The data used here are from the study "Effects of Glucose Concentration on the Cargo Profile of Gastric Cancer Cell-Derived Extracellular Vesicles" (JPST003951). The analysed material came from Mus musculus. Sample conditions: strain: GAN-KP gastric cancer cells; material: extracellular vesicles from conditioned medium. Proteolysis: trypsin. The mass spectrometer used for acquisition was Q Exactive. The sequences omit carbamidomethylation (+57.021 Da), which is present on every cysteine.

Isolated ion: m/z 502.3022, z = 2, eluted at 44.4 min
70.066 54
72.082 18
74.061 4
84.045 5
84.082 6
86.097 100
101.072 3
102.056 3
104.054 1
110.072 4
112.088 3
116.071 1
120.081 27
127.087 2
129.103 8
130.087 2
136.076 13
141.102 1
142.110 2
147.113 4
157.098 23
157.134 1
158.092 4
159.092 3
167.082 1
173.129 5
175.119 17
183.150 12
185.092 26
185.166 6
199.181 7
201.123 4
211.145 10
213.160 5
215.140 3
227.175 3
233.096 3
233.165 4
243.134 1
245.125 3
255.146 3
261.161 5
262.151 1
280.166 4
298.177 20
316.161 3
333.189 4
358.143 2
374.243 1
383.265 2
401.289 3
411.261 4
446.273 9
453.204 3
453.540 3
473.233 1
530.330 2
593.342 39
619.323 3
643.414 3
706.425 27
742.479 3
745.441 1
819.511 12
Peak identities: 175.119 is y1 +R, 262.151 is y2 +S, 333.189 is y3 +A, 446.273 is y4 +L, 593.342 is y5 +F, 706.425 is y6 +I, 819.511 is y7 +L, 185.092 is b2 +SP, 298.177 is b3 +L, 411.261 is b4 +I, 158.092 is y1-NH3, 245.125 is y2-NH3, 316.161 is y3-NH3, 167.082 is b2-H2O, 280.166 is b3-H2O, 157.098 is a2, 383.265 is a4, 183.150 is PL-CO internal, 199.181 is LI-CO internal, 211.145 is PL internal, 227.175 is LI internal, 233.165 is IF-CO internal, 261.161 is IF internal, 374.243 is LIF internal, 70.066 is imm P, 86.097 is imm L/I, 112.088 is imm R-NH3, 120.081 is imm F
Suggested sequence: SPLIFLASR
Probability: 99%
Other possibilities: -
Formula: C47H78N12O12 | Precursor error: +3.6 ppm | From protein: G-protein coupled receptor 39 (Gpr39, Q5U431) | Position in protein: 390-398 | Taxon: Mus musculus